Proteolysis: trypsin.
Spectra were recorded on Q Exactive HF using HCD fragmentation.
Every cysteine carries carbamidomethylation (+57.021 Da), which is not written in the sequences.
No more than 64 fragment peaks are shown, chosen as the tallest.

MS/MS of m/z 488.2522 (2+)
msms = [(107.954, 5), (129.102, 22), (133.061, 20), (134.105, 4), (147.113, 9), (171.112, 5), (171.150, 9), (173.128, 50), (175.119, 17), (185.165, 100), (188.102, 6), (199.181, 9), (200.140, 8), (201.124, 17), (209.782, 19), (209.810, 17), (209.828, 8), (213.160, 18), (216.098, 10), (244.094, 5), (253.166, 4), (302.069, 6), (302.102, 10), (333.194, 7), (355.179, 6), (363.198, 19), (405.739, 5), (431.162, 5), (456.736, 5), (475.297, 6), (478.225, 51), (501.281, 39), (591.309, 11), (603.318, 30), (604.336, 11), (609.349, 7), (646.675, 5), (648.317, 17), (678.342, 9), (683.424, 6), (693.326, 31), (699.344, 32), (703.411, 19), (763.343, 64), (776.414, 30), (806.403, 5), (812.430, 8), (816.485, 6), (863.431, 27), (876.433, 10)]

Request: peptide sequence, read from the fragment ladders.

The 2+ precursor at m/z 488.2522 corresponds to a neutral mass of 974.490 Da.

y ions: C-terminus first, starting mass water plus a proton (19.018):
y1 147.113: +128.095 = K
y2 333.194: +186.081 = W
y4 501.281: +168.087 = a gap that could be A + P
y5 648.317: +147.036 = M(+15.99)
y6 763.343: +115.026 = D
y7 876.433: +113.090 = L/I
The whole peptide (MH+) lies 99.06 above the last y ion, matching V

Combined: VLDM[Oxidation](168.087 Da)WK. These steps give only the mass of each gap. Mass does not tell L from I, so L stands for either.

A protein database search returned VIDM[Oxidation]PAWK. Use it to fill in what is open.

168.087 Da is PA, whose residues add up to 168.090.
Its calculated mass is 974.490 Da, and the precursor gives 974.490.

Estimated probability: 0.99
Peak identities: 129.102 -> y1-H2O, 147.113 -> y1, 185.165 -> a2, 213.160 -> b2, 333.194 -> y2, 355.179 -> internal PAW, 431.162 -> internal DM[Oxidation]PA, 501.281 -> y4, 648.317 -> y5, 699.344 -> y6-CH4SO, 763.343 -> y6, 812.430 -> y7-CH4SO, 876.433 -> y7